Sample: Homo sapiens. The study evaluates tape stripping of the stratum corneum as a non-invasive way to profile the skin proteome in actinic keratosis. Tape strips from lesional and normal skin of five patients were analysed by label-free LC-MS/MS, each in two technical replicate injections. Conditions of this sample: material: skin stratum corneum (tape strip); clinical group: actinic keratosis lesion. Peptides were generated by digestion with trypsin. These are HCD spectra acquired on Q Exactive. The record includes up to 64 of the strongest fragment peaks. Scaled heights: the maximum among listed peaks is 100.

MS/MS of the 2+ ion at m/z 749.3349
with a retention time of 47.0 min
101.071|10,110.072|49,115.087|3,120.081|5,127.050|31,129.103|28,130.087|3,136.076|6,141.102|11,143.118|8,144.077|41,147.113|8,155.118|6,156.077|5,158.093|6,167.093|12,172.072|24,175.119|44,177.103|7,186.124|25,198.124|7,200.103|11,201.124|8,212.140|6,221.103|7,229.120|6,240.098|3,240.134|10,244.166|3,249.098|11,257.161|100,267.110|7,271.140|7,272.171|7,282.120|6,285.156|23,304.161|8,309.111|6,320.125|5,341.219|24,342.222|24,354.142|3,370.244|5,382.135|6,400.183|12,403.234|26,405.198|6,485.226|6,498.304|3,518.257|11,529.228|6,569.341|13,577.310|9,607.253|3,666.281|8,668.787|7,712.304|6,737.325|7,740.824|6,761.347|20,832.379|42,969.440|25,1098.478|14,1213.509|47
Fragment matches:
175.119,y(1)
304.161,y(2)
403.234,y(3)
518.257,y(4)
761.347,y(6)
832.379,y(7)
969.440,y(8)
485.226,y(8)++
1098.478,y(9)
1213.509,y(10)
607.253,y(10)++
172.072,b(1)
285.156,b(2)
400.183,b(3)
529.228,b(4)
666.281,b(5)
737.325,b(6)
158.093,y(1)-NH3
144.077,a(1)
257.161,a(2)
740.824,precursor-NH3++
201.124,ID-CO internal
229.120,ID internal
249.098,EH-H2O internal
267.110,EH internal
382.135,DEH internal
110.072,imm H
Proposed peptide: [+57.0215]-NIDEHANEDVER, 90%
Modifications: carbamidomethylation on the N-terminus
Elemental formula: C59H92N20O26
Calculated monoisotopic mass: 1496.6492 Da
Precursor mass error: +4.1 ppm
Explained intensity: 62%
Bond coverage: 10 of 11
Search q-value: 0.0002
Protein: Ras-related protein Rab-10 (RAB10, P61026)
Protein positions: 106-117
Protein's organism: Homo sapiens
Neutral mass: 1496.655 Da